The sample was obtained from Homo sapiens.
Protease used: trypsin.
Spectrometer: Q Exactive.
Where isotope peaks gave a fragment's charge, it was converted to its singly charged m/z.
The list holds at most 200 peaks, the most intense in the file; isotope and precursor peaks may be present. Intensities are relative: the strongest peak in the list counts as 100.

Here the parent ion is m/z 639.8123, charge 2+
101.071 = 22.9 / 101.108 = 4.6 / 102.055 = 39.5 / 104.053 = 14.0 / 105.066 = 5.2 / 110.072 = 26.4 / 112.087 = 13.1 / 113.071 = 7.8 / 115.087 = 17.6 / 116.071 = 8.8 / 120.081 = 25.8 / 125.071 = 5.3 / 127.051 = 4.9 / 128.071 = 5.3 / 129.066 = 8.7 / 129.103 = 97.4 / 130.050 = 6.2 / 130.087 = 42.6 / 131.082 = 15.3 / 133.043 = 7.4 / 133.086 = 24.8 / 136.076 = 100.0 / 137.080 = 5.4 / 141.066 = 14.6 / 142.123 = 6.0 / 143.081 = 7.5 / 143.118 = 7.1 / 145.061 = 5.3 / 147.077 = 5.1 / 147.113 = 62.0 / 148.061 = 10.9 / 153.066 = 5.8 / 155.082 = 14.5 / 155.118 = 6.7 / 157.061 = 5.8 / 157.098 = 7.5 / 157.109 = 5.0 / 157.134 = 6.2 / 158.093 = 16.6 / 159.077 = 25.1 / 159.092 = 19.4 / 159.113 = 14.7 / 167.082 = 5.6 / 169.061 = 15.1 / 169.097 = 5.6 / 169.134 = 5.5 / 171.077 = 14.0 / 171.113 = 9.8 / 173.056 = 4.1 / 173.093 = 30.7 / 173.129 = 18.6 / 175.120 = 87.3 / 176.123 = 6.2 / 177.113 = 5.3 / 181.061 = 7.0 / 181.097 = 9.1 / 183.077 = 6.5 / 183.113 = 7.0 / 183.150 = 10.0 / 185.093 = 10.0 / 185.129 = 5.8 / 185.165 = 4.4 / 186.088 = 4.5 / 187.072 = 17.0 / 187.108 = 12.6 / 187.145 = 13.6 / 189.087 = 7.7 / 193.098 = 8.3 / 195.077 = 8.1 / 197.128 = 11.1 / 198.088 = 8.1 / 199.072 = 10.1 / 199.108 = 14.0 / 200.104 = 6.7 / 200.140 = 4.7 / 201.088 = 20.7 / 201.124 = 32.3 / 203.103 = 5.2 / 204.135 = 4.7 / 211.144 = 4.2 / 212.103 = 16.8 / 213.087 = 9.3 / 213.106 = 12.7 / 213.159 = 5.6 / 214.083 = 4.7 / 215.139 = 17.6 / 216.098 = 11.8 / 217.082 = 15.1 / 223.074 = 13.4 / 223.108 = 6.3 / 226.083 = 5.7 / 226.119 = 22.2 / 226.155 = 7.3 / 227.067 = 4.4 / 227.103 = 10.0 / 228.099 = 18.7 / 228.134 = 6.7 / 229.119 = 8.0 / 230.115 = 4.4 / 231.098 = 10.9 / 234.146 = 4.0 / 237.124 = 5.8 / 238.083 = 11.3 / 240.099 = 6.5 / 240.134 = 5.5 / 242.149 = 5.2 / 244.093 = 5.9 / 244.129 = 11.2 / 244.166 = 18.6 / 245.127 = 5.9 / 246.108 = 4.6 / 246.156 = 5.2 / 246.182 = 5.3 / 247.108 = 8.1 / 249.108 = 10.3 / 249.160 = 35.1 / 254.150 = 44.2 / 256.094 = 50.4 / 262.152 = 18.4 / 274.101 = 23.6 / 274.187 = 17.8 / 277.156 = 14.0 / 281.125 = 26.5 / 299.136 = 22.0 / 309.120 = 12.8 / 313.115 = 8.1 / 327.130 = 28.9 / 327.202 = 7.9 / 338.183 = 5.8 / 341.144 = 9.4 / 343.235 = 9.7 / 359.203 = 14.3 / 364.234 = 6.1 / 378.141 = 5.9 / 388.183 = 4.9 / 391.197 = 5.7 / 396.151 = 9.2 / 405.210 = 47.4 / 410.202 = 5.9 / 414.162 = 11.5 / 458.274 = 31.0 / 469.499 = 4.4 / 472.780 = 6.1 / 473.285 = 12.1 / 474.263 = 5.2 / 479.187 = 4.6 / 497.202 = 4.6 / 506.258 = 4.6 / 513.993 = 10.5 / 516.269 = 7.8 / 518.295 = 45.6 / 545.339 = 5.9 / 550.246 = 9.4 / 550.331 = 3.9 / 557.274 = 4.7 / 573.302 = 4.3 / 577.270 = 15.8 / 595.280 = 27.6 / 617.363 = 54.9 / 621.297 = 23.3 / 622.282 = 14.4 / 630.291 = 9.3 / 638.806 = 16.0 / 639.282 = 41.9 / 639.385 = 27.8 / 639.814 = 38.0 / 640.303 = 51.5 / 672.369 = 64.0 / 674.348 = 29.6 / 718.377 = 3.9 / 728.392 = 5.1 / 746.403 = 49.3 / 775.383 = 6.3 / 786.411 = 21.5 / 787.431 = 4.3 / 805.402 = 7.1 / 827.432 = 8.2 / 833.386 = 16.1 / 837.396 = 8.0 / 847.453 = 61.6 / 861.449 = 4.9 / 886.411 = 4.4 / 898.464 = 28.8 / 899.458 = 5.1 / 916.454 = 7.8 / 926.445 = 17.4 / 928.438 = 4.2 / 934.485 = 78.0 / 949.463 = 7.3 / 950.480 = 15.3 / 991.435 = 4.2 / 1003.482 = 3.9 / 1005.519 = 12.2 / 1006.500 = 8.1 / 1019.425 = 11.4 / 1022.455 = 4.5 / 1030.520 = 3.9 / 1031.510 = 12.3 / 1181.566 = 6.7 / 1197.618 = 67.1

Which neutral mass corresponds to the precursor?
First m/z − 1.00728, then × 2: 1277.610 Da.

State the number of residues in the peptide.
Number of residues: 12.

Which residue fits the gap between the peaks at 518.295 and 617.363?
Subtraction gives 99.068, which matches the residue mass of valine (V) (99.068).

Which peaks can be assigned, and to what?
a1 at 102.055 | immonium R-NH3 at 112.087 | y1-H2O at 130.050 | y1 at 148.061 | a2 at 159.077 | b2-H2O at 169.061 | b2 at 187.072 | internal GSA-H2O at 198.088 | internal GSA at 216.098 | y2-H2O at 231.098 | a3 at 246.108 | y2 at 249.108 | b3-H2O at 256.094 | b3 at 274.101 | b4-H2O at 327.130 | y3-NH3 at 388.183 | y3 at 405.210 | b5-H2O at 414.162 | y4 at 518.295 | y5 at 617.363 | p^2 at 639.814 | y6-H2O at 728.392 | y6 at 746.403 | y7 at 847.453 | y8 at 934.485 | y9 at 1005.519 | b10 at 1030.520

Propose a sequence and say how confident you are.
#1 EGSASTEVLRTE (prob. 99%)